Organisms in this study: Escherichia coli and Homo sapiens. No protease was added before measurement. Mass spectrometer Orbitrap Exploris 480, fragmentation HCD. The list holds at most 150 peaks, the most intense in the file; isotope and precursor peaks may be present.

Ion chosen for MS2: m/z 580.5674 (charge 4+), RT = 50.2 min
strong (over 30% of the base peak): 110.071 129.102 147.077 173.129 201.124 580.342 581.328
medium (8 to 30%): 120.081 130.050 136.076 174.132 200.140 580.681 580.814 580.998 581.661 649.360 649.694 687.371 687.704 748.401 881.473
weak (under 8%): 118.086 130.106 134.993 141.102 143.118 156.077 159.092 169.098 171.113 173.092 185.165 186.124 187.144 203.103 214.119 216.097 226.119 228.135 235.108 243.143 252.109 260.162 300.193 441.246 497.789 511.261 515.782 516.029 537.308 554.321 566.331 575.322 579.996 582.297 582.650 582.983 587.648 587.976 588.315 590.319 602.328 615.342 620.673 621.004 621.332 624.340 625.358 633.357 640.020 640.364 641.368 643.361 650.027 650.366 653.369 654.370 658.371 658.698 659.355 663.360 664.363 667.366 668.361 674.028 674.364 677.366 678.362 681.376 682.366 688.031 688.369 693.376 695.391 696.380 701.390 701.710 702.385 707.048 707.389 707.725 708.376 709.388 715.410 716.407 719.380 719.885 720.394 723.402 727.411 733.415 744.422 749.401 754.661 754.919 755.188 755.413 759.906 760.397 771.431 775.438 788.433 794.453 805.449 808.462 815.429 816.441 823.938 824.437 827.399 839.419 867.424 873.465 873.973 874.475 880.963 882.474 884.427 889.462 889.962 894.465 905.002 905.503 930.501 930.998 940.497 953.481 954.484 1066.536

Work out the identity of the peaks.
- 147.077: y1
- 260.162: y2
- 511.261: y4
- 624.340: y5
- 884.427: y7
- 663.360: y11++
- 719.885: y12++
- 788.433: y13++
- 889.462: y15++
- 674.028: y17+++
- 707.048: y18+++
- 201.124: b2
- 300.193: b3
- 744.422: b7
- 881.473: b8
- 441.246: b8++
- 497.789: b9++
- 554.321: b10++
- 905.002: b16++
- 649.360: b17+++
- 687.371: b18+++
- 130.050: y1-NH3
- 880.963: y15-NH3++
- 625.358: b6-H2O
- 727.411: b7-NH3
- 173.129: a2
- 186.124: internal VN-CO
- 200.140: internal AK
- 203.103: internal TT
- 214.119: internal VN
- 228.135: internal NL
- 243.143: internal NK
- 252.109: internal HN
- 110.071: H immonium
- 174.132: a2 isotope
- 649.694: b17+++ isotope
- 650.027: b17+++ 2nd isotope
- 650.366: b17+++ 3rd isotope
- 674.364: y17+++ isotope
- 687.704: b18+++ isotope
- 882.474: b8 isotope
- 889.962: y15++ isotope
- 905.503: b16++ isotope

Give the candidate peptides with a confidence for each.
SLVNKTTHLIAKEEMIHNLQ
ID confidence: 0.99
Other contenders: none

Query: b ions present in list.
b2, b3, b7, b8, b9, b10, b16, b17 and b18.

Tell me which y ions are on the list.
y1, y2, y4, y5, y7, y11, y12, y13, y15, y17 and y18.